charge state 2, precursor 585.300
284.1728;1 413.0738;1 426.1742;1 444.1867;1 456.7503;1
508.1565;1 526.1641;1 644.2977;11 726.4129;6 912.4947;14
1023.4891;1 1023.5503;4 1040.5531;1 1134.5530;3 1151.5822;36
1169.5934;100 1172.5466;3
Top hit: EQWK(hib)EVHK - less likely, 35%
Measured neutral mass: 1168.585 Da
Marked peaks:
ion	m/z
y2	284.17
b3-H2O	426.17
b3	444.19
y6^2	456.75
y5	726.41
y6	912.49
b7	1023.49
y7	1040.55
parent	1169.59

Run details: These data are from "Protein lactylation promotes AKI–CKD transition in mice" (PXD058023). The biological material was derived from Mus musculus. Recorded for this sample: material: kidney. Protein digestion was performed with trypsin. Spectra were acquired on timsTOF Pro. The software merged each recognised isotope cluster into one peak at charge 1.